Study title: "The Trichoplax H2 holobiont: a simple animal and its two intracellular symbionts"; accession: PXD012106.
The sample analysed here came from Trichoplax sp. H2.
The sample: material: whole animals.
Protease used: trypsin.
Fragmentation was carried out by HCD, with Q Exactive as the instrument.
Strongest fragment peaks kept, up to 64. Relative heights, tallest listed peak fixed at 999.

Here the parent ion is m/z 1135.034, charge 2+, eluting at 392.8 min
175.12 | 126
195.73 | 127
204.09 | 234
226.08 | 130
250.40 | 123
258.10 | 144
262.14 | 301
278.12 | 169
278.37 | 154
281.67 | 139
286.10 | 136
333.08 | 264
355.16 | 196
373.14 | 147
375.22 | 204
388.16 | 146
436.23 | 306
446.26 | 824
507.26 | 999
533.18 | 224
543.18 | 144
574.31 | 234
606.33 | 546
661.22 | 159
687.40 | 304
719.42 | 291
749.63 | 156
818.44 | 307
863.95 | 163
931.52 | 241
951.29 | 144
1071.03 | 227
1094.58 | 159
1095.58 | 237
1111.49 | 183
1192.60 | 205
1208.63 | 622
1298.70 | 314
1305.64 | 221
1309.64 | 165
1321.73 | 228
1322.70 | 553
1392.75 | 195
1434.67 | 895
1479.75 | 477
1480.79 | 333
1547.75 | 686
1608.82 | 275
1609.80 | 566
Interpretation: SSENDQESAINYLMLQALDK
Reliability: near certain, 99%
Chemical formula: C95H153N25O37S
Share of listed intensity explained: 33%
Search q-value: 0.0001
Source protein: Angiotensin-converting enzyme (TRIADDRAFT_37492, B3RUA8)
Residues: 907-926
Residues whose order the peaks leave open: S1-D5, D19-K20
Peaks accounted for:
175.12 | 126 "none"
195.73 | 127 "none"
204.09 | 234 "none"
226.08 | 130 "none"
250.40 | 123 "none"
258.10 | 144 "none"
262.14 | 301 "y2"
278.12 | 169 "none"
278.37 | 154 "none"
281.67 | 139 "none"
286.10 | 136 "b3-H2O"
333.08 | 264 "none"
355.16 | 196 "none"
373.14 | 147 "none"
375.22 | 204 "y3"
388.16 | 146 "none"
436.23 | 306 "none"
446.26 | 824 "y4"
507.26 | 999 "none"
533.18 | 224 "b5"
543.18 | 144 "none"
574.31 | 234 "y5"
606.33 | 546 "none"
661.22 | 159 "none"
687.40 | 304 "y6"
719.42 | 291 "none"
749.63 | 156 "none"
818.44 | 307 "y7"
863.95 | 163 "none"
931.52 | 241 "y8"
951.29 | 144 "none"
1071.03 | 227 "none"
1094.58 | 159 "y9"
1095.58 | 237 "none"
1111.49 | 183 "none"
1192.60 | 205 "none"
1208.63 | 622 "y10"
1298.70 | 314 "none"
1305.64 | 221 "none"
1309.64 | 165 "none"
1321.73 | 228 "y11"
1322.70 | 553 "none"
1392.75 | 195 "y12"
1434.67 | 895 "none"
1479.75 | 477 "y13"
1480.79 | 333 "none"
1547.75 | 686 "none"
1608.82 | 275 "y14"
1609.80 | 566 "none"